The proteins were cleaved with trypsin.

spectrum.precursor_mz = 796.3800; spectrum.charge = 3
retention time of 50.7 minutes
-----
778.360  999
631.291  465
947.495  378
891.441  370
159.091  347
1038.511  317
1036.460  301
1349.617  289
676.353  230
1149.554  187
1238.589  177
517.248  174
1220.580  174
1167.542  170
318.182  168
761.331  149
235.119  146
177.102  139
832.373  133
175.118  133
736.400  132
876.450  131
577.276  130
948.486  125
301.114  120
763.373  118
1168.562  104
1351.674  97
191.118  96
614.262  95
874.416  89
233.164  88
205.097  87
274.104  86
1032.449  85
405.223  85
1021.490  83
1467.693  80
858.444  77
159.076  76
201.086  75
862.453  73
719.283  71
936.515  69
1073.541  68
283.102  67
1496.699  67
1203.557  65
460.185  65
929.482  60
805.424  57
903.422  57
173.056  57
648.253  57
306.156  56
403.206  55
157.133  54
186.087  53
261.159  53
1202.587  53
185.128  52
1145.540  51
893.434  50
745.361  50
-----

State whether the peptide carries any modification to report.
Negative.

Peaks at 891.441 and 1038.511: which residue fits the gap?
The residue matching the gap of 147.070 is phenylalanine (F), residue mass 147.068.

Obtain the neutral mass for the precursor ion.
2386.118 Da, which is the difference m/z − 1.00728 multiplied by 3.

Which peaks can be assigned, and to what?
157.133 int IA-CO, 159.076 int AS, 175.118 y1, 177.102 a2, 185.128 int IA, 201.086 int AE, 205.097 b2, 233.164 int FI-CO, 261.159 int FI, 274.104 int ASD, 318.182 b3, 403.206 y3, 517.248 y4, 614.262 y5-NH3, 631.291 y5, 761.331 y6-NH3, 778.360 y6, 874.416 y7-NH3, 891.441 y7, 903.422 b9-H2O, 1021.490 y8-NH3, 1036.460 b10, 1038.511 y8, 1149.554 b11, 1167.542 y9, 1203.557 b12-NH3, 1220.580 b12, 1238.589 y10, 1349.617 b13, 1351.674 y11, 1496.699 b14

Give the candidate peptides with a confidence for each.
#1 GFIASDSDKDIAEFLFNNNNR - 99%

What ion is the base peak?
m/z 778.360 represents y6, namely the last 6 residues (FNNNNR), charge 1+.

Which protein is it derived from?
ARF guanine-nucleotide exchange factor 2 (GEA2, P39993), residues 585 to 605.